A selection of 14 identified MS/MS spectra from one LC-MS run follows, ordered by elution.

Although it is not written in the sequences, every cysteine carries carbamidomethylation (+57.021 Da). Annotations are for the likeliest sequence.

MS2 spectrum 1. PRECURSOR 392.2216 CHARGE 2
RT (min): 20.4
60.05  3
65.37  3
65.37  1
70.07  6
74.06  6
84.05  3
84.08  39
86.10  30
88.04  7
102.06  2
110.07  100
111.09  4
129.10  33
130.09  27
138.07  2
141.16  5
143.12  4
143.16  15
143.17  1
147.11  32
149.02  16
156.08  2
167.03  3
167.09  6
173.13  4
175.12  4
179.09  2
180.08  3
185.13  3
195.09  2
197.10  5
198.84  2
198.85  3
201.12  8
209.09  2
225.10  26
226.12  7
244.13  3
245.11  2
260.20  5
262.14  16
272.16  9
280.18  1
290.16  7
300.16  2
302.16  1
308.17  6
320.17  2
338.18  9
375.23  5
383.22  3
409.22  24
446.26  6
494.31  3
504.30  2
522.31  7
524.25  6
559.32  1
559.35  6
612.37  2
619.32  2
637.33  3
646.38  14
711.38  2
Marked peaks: 110.07 [imm. H], 84.08 [imm. K-NH3], 129.10 [y1-H2O], 147.11 [y1], 86.10 [imm. L/I], 130.09 [y1-NH3], 225.10 [b2], 409.22 [b4], 262.14 [y2], 646.38 [y6], 272.16 [internal SLA], 338.18 [b3], 201.12 [internal SL], 522.31 [b5], 88.04 [imm. D], 446.26 [y4], 559.35 [y5], 375.23 [y3], 197.10 [a2], 173.13 [internal SL-CO], 60.05 [imm. S], 383.22 [precursor-H2O++], 244.13 [y2-H2O], 185.13 [internal LA], 637.33 [b6], 494.31 [a5], 619.32 [b6-H2O], 320.17 [b3-H2O], 300.16 [internal ALD], 504.30 [b5-H2O], 245.11 [y2-NH3], 280.18 [y5++]
ID: HSLALDK (firm, 99%)
Theoretical neutral mass: 782.4287 Da

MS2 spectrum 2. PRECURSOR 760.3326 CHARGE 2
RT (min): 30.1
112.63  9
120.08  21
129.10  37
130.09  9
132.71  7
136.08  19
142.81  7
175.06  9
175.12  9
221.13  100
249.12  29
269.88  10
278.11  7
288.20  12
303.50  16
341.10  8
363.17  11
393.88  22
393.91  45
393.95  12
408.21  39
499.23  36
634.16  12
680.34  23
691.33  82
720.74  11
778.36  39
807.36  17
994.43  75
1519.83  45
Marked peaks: 221.13 [a2], 691.33 [y7], 994.43 [y10], 778.36 [y8], 408.21 [y4], 129.10 [y1-H2O], 249.12 [b2], 120.08 [imm. F], 136.08 [imm. Y], 363.17 [b3], 130.09 [y1-NH3], 278.11 [internal NY]
ID: TFNYSESPGESSSK (good, 90%)
Theoretical neutral mass: 1518.6474 Da

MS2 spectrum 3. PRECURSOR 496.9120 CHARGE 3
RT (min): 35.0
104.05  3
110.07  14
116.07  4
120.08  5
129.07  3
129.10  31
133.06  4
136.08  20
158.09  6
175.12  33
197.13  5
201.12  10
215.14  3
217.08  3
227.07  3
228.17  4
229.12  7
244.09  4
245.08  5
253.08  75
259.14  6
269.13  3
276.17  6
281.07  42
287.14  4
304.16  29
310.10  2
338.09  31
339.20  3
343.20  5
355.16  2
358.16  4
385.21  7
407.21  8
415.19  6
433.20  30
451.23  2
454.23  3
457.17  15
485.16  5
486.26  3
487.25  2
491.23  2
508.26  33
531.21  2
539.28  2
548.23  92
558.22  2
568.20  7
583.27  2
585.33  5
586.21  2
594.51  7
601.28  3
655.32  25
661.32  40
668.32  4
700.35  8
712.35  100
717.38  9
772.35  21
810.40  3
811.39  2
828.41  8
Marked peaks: 548.23 [y4], 661.32 [y5], 175.12 [y1], 433.20 [y3], 304.16 [y2], 772.35 [y6-NH3], 700.35 [b6], 828.41 [b7], 158.09 [y1-NH3], 415.19 [y3-H2O], 585.33 [b5], 343.20 [b3], 287.14 [y2-NH3], 358.16 [internal DLE], 228.17 [b2], 486.26 [internal KDLE], 810.40 [b7-H2O], 531.21 [y4-NH3]
ID: VKDLEDQLDEER (firm, 98%)
Theoretical neutral mass: 1487.7104 Da

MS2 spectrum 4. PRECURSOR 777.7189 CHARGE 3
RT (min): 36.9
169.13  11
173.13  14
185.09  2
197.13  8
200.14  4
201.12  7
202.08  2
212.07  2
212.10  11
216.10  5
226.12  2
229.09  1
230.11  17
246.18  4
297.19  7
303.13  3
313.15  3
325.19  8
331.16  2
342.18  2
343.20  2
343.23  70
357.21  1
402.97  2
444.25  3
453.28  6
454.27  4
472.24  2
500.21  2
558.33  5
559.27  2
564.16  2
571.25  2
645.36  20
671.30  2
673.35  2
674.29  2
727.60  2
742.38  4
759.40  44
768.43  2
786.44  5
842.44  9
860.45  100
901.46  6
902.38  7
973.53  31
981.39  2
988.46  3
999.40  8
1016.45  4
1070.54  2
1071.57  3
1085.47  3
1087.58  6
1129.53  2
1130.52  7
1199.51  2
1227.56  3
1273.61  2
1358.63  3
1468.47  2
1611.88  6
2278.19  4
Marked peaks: 860.45 [y8], 343.23 [y3], 759.40 [y7], 973.53 [y9], 645.36 [y6], 230.11 [b3], 173.13 [internal SL-CO], 169.13 [internal PV-CO], 212.10 [b3-H2O], 842.44 [y8-H2O], 197.13 [internal PV], 325.19 [b4-H2O], 201.12 [internal SL], 1087.58 [y10], 901.46 [b9], 453.28 [y4-H2O], 786.44 [b8], 558.33 [y5], 216.10 [internal TN], 454.27 [y4-NH3], 246.18 [y2], 742.38 [y7-NH3], 303.13 [internal TNS], 1358.63 [b13], 1227.56 [b12-NH3], 444.25 [internal LSDK], 313.15 [internal SQP], 768.43 [b8-H2O], 343.20 [b4], 1070.54 [y10-NH3], 673.35 [b7], 671.30 [b13-NH3++], 331.16 [internal SDK], 202.08 [internal NS], 226.12 [internal QP], 342.18 [internal NNL], 472.24 [internal DKLD], 229.09 [internal NN], 357.21 [internal DKL]
ID: AASLSDKLDDNNNLTNSSQPVK (firm, 99%)
Theoretical neutral mass: 2330.1350 Da

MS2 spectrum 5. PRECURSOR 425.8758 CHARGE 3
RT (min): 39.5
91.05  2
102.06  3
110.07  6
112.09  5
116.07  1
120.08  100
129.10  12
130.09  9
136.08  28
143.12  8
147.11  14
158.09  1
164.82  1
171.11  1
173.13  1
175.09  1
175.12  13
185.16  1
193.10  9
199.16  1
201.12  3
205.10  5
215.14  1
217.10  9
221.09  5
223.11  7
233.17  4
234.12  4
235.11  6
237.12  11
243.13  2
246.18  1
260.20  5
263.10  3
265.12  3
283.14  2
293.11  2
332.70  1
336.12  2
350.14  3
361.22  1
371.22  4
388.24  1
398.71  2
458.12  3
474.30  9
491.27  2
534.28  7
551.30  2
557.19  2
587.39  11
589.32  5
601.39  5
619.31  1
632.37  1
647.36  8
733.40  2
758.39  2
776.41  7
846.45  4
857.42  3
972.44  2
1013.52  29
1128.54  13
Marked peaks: 120.08 [imm. F], 1013.52 [y8], 136.08 [imm. Y], 1128.54 [y9], 175.12 [y1], 193.10 [internal GY-CO], 647.36 [y5-NH3], 534.28 [y4-NH3], 776.41 [y6-NH3], 235.11 [a2], 221.09 [internal GY], 112.09 [imm. R-NH3], 371.22 [y3-NH3], 265.12 [internal YE-CO], 263.10 [b2], 350.14 [internal GYE], 102.06 [imm. E], 551.30 [y4], 293.11 [internal YE], 243.13 [internal EL], 336.12 [internal DGY], 388.24 [y3], 332.70 [y5++], 215.14 [internal EL-CO], 158.09 [y1-NH3]
ID: FDGYELYGRR (firm, 99%)
Theoretical neutral mass: 1274.6044 Da

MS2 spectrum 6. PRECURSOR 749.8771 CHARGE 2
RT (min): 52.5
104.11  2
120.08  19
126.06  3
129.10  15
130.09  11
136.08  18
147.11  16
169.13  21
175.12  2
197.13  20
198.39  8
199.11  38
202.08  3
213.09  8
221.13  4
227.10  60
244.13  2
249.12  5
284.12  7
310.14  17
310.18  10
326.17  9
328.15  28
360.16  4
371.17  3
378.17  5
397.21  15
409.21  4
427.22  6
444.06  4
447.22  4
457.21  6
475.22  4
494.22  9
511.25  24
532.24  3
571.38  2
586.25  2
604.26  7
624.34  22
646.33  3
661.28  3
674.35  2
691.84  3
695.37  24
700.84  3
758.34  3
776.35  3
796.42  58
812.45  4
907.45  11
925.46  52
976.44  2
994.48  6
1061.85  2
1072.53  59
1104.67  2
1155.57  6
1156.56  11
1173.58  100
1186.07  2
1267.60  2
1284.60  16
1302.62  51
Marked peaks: 1173.58 [y10], 227.10 [internal PE], 1072.53 [y9], 796.42 [y7], 925.46 [y8], 1302.62 [y11], 199.11 [internal PE-CO], 328.15 [internal PET], 511.25 [y4], 695.37 [y6], 624.34 [y5], 169.13 [a2], 197.13 [b2], 120.08 [imm. F], 136.08 [imm. Y], 310.14 [internal PET-H2O], 147.11 [y1], 1284.60 [y11-H2O], 397.21 [y3], 129.10 [y1-H2O], 130.09 [y1-NH3], 907.45 [y8-H2O], 1156.56 [y10-NH3], 310.18 [y2], 326.17 [b3], 494.22 [y4-NH3], 604.26 [internal PETFE], 427.22 [b4], 1155.57 [y10-H2O], 378.17 [internal ETF], 249.12 [internal TF], 221.13 [internal TF-CO], 409.21 [b4-H2O], 475.22 [internal PETF], 360.16 [internal ETF-H2O], 202.08 [internal NS]
ID: VPETFETALNSYK (firm, 99%)
Theoretical neutral mass: 1497.7351 Da

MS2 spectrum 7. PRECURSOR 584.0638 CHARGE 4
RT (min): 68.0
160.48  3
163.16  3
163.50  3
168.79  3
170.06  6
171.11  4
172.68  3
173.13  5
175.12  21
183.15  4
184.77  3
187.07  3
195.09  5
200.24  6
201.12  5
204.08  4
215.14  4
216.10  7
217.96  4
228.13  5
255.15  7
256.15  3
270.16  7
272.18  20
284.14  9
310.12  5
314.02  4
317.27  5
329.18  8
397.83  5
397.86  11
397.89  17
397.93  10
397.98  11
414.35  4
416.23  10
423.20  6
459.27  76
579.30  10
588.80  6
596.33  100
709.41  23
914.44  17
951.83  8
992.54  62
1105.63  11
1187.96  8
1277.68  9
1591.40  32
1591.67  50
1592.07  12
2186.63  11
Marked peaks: 596.33 [y5], 459.27 [y4], 992.54 [y8], 709.41 [y6], 175.12 [y1], 1105.63 [y9], 579.30 [y5-NH3], 284.14 [internal PW], 1277.68 [y11], 329.18 [internal ISQ], 216.10 [internal SQ], 423.20 [internal HGDL], 310.12 [internal HGD], 173.13 [internal IS-CO], 195.09 [internal HG], 228.13 [internal LN], 201.12 [internal IS], 171.11 [internal GL], 256.15 [internal PW-CO]
ID: KWISQLYHGDLPWIHGLNR (good, 90%)
Theoretical neutral mass: 2332.2229 Da

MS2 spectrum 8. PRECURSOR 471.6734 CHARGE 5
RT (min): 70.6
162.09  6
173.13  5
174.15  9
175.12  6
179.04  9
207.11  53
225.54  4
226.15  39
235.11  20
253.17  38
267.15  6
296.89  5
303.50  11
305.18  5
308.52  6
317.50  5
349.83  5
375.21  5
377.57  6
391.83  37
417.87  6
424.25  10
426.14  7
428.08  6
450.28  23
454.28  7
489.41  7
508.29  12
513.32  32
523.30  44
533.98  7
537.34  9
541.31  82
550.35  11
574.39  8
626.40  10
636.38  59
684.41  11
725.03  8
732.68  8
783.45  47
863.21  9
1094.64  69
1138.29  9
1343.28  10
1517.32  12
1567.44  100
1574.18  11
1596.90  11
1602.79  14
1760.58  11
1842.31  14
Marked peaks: 541.31 [b5], 1094.64 [y9], 636.38 [y5], 783.45 [y6], 523.30 [b5-H2O], 253.17 [b2-NH3], 513.32 [a5], 450.28 [y3], 1596.90 [y13-NH3], 684.41 [internal PKPTIF], 424.25 [internal PKPT], 537.34 [internal PKPTI], 454.28 [b4], 175.12 [b3-H2O++]
ID: IRPSSISFFPKPTIFSVFRK (good, 90%)
Theoretical neutral mass: 2353.3311 Da

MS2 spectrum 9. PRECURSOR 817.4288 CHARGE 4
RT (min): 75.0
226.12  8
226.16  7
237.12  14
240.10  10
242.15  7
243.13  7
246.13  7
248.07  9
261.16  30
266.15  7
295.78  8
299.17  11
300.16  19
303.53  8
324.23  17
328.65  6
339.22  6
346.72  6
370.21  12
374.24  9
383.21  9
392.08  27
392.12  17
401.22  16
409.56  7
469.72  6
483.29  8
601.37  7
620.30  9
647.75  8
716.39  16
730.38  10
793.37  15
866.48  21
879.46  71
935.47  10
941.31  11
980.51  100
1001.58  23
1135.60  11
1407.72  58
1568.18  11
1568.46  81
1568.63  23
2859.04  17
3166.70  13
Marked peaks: 980.51 [y8], 879.46 [y7], 1407.72 [b12], 261.16 [y2], 324.23 [internal LPL], 716.39 [y6], 401.22 [b3], 1135.60 [b20-NH3++], 730.38 [b6], 374.24 [y3], 248.07 [internal SC], 383.21 [b3-H2O], 601.37 [y5], 226.16 [internal PK]
ID: ITWLTDPKDSHLPLIPVSCLTYDNLLNK (good, 90%)
Theoretical neutral mass: 3265.7057 Da

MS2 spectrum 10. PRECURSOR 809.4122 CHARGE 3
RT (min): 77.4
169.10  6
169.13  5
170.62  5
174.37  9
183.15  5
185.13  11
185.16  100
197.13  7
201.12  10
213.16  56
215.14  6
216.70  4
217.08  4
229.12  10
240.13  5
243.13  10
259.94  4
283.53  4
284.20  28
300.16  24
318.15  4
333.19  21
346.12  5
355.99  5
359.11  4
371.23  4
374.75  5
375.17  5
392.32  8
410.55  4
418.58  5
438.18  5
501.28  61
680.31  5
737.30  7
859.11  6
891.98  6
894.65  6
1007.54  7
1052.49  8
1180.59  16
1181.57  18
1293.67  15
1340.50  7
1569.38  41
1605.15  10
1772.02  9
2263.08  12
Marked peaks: 185.16 [a2], 501.28 [y4], 213.16 [b2], 284.20 [b3], 300.16 [internal ALD], 333.19 [y2], 1180.59 [y9], 1293.67 [y10], 185.13 [internal LA], 201.12 [internal LD-CO], 229.12 [internal LD], 1052.49 [y8], 197.13 [internal IT-H2O], 169.10 [internal PA], 215.14 [internal IT], 346.12 [internal TDE], 217.08 [internal TD]
ID: VLALDITDEYLKDYCLPAWK (good, 90%)
Theoretical neutral mass: 2425.2239 Da

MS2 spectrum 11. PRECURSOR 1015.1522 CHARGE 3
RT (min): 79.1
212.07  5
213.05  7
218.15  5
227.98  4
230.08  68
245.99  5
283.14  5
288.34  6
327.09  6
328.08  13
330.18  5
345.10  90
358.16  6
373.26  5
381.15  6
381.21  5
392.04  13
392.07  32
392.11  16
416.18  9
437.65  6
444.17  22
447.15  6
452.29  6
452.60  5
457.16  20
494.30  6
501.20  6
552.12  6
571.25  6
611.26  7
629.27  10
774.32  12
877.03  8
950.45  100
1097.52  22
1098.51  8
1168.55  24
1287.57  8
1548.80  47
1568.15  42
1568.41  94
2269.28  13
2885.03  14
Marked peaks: 950.45 [y8], 345.10 [b3], 230.08 [b2], 1548.80 [y14], 1168.55 [y10], 1097.52 [y9], 444.17 [b4], 457.16 [internal PDDE], 328.08 [b3-NH3], 416.18 [a4], 213.05 [b2-NH3], 327.09 [b3-H2O], 452.29 [internal PGLIA], 381.15 [internal DHGA], 358.16 [internal DEL], 494.30 [y4], 212.07 [b2-H2O], 218.15 [y2], 381.21 [y3], 283.14 [internal GAPG]
ID: NDDVFIYFTDHGAPGLIAFPDDELYAK (good, 90%)
Theoretical neutral mass: 3042.4287 Da

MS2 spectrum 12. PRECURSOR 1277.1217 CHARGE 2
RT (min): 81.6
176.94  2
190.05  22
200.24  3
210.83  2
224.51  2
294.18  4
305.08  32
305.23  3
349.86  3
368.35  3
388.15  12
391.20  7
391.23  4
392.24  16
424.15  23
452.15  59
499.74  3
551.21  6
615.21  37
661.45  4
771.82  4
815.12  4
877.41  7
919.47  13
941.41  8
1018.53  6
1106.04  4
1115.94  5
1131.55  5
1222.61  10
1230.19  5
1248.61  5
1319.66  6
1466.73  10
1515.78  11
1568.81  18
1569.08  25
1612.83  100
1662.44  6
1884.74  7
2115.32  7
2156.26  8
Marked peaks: 1612.83 [y14], 452.15 [b3], 615.21 [b4], 305.08 [b2], 424.15 [a3], 190.05 [b1], 388.15 [b3-CH4SO], 1515.78 [y13], 1222.61 [y10], 941.41 [b7], 877.41 [b7-CH4SO], 391.20 [internal YIN], 551.21 [b4-CH4SO], 294.18 [y2], 391.23 [internal VPPP]
ID: [+42.0106]-M[+15.9949]DFYINVPPPVHYLDVTEAFK (good, 90%)
Theoretical neutral mass: 2552.2297 Da

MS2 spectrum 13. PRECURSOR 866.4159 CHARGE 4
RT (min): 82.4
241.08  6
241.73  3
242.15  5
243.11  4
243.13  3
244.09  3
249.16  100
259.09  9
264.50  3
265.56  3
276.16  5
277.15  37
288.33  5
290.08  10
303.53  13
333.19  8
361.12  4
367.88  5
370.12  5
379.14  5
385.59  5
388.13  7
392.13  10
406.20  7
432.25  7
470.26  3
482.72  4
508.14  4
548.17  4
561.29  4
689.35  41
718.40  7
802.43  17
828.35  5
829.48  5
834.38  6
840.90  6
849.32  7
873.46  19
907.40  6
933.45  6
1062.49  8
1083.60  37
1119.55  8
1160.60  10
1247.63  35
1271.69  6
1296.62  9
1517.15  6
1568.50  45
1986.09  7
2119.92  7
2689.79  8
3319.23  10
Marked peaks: 249.16 [a2], 689.35 [y11-NH3++], 277.15 [b2], 1247.63 [y10], 1160.60 [y9], 259.09 [internal EE], 1296.62 [b10], 333.19 [y2], 718.40 [y5], 388.13 [internal EEE], 406.20 [b3], 241.08 [internal EE-H2O], 840.90 [y14++], 242.15 [internal LQ], 370.12 [internal EEE-H2O], 243.11 [internal QN], 470.26 [internal DLLQ], 243.13 [internal LE]
ID: YLEEEYIKDLLQNMGDNFSAEEIRQTWK (good, 90%)
Theoretical neutral mass: 3461.6449 Da

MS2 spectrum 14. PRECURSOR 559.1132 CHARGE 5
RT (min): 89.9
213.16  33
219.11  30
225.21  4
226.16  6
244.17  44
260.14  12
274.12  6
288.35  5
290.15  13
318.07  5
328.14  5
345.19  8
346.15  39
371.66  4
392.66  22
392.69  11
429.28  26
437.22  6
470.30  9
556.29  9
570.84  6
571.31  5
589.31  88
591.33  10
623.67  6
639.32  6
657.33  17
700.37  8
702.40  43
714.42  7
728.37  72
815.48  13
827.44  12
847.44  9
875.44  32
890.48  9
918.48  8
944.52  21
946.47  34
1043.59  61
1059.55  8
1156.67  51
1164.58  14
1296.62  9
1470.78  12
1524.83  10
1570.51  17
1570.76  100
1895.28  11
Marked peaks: 589.31 [y5], 1043.59 [y9], 1156.67 [y10], 244.17 [y2], 702.40 [y6], 346.15 [internal CGK], 429.28 [y4], 944.52 [y8], 815.48 [y7], 290.15 [internal AFA], 470.30 [internal KLVE], 345.19 [internal TSR], 437.22 [internal AFAF], 226.16 [y2-H2O], 571.31 [b12-NH3++]
ID: LVTSRGPGTAFAFAMKLVELLCGKPK (good, 90%)
Theoretical neutral mass: 2790.5288 Da

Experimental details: organism=Schistosoma mansoni. The sample: material: esophageal fragment; time: adult, 45 days after mouse infection. Cleavage enzyme: trypsin.